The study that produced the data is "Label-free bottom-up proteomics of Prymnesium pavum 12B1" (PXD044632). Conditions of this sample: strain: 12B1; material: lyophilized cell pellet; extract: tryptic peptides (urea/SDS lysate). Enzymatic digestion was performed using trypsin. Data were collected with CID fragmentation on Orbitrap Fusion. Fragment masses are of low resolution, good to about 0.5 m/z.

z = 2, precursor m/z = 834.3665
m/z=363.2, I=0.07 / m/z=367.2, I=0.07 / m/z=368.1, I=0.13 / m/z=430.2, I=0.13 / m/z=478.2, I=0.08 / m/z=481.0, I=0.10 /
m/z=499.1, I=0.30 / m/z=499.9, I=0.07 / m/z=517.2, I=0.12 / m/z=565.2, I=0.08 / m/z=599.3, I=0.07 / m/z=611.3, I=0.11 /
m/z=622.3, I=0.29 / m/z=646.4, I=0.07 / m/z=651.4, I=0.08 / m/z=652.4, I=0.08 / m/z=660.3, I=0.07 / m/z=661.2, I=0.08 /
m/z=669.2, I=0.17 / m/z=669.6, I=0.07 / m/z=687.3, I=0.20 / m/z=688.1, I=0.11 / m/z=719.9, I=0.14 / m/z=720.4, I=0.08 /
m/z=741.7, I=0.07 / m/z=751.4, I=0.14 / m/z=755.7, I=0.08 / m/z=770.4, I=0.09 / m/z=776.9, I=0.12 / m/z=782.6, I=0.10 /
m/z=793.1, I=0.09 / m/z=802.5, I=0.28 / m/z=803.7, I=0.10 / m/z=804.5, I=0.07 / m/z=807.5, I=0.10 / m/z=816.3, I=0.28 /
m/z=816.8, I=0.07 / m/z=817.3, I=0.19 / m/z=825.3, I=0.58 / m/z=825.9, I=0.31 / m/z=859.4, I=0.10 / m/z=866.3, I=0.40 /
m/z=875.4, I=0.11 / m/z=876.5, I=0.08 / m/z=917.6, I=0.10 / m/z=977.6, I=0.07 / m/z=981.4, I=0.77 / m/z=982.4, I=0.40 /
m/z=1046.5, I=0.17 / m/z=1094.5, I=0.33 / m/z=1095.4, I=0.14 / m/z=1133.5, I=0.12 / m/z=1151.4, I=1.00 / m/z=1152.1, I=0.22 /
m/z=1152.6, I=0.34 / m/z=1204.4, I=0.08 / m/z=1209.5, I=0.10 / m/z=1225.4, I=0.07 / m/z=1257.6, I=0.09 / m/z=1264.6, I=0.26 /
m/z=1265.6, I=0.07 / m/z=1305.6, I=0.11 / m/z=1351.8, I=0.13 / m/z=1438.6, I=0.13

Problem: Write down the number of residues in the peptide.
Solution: The peptide is 17 residues long.

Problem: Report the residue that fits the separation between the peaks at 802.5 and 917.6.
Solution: For a gap of 115.1, the match is aspartate (D), with residue mass 115.0.

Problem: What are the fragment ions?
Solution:
m/z 363.2: y3
m/z 478.2: y4
m/z 565.2: y5
m/z 622.3: y6
m/z 751.4: y7
m/z 866.3: y8
m/z 981.4: y9
m/z 1094.5: y10
m/z 1151.4: y11
m/z 1264.6: y12
m/z 1438.6: y14
m/z 719.9: y14²⁺
m/z 517.2: b6
m/z 687.3: b8
m/z 802.5: b9
m/z 917.6: b10
m/z 1046.5: b11
m/z 1305.6: b14
m/z 1133.5: y11-H2O
m/z 825.3: prec-H2O²⁺
m/z 688.1: b8 13C
m/z 982.4: y9 13C
m/z 1095.4: y10 13C
m/z 1265.6: y12 13C

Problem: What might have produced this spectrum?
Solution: ASASSLGLDDEGSDSTR
Probability: 0.99
Competing matches: none